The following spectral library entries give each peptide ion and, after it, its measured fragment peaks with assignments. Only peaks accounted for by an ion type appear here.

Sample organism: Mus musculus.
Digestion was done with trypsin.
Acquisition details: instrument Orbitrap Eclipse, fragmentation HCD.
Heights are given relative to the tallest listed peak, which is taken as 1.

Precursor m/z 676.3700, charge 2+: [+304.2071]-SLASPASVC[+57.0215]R
158.0922	0.206 = y1-NH3
175.1187	0.454 = y1
305.2140	0.171 = tag ion
318.1230	0.408 = y2-NH3
335.1486	0.111 = y2
364.2511	0.112 = a1
392.2465	0.257 = b1
417.1905	0.148 = y3-NH3
505.3304	0.374 = b2
548.3715	0.144 = a3
576.3674	0.602 = b3
645.3878	0.181 = b4-H2O
663.3986	1.000 = b4
667.3676	0.114 = precursor-H2O++
672.3124	0.528 = y6-NH3
689.3388	0.578 = y6
759.3445	0.156 = y7-NH3
776.3715	0.294 = y7
831.4901	0.240 = b6
847.4095	0.382 = y8
900.5109	0.295 = b7-H2O
918.5194	0.252 = b7
960.4916	0.403 = y9
How sure: almost certain, 99%

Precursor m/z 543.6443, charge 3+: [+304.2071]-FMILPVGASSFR
120.0809	0.144 = imm(F)
169.1337	0.303 = internal PV-CO
175.1193	0.088 = y1
197.1282	0.068 = internal PV
254.1499	0.057 = internal PVG
305.2144	0.107 = tag ion
409.2206	0.053 = y3
424.2879	0.090 = a1
452.2829	0.530 = b1
555.3285	0.065 = a2
583.3230	1.000 = b2
624.3099	0.625 = y6
668.4124	0.198 = a3
696.4068	0.518 = b3
723.3782	0.344 = y7
802.4197	0.089 = y8-H2O
809.4908	0.184 = b4
820.4313	0.601 = y8
933.5226	0.072 = y9
How sure: almost certain, 99%

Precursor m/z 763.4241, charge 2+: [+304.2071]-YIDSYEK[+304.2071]
305.2146	0.709 = tag ion
440.2830	0.475 = a1
451.3205	1.000 = y1
468.2778	0.877 = b1
580.3632	0.525 = y2
696.3892	0.668 = b3
743.4282	0.312 = y3
783.4219	0.198 = b4
830.4587	0.582 = y4
928.4712	0.200 = b5-H2O
945.4814	0.225 = y5
946.4879	0.462 = b5
1075.5289	0.291 = b6
How sure: almost certain, 99%

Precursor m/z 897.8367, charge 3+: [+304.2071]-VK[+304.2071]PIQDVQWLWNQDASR
159.0917	0.209 = imm(W)
175.1193	0.186 = y1
305.2151	0.309 = tag ion
333.1884	0.846 = y3
376.2881	0.158 = a1
404.2834	0.695 = b1
418.7963	0.366 = b2++
448.2154	0.172 = y4
454.2314	0.150 = internal PIQD
523.8638	0.149 = b4++
587.8933	0.202 = b5++
645.4080	1.000 = b6++
690.3166	0.362 = y6
694.9425	0.389 = b7++
758.9718	0.643 = b8++
836.5848	0.222 = b2
876.3959	0.789 = y7
989.4804	0.640 = y8
1175.5588	0.653 = y9
1286.5978	0.182 = y10-NH3
1287.6012	0.189 = y10-NH3 13C
1303.6152	0.128 = y10
1402.6840	0.629 = y11
1517.7158	0.234 = y12
1645.7748	0.195 = y13
1646.7792	0.260 = y13 13C
1855.9103	0.331 = y15
How sure: almost certain, 99%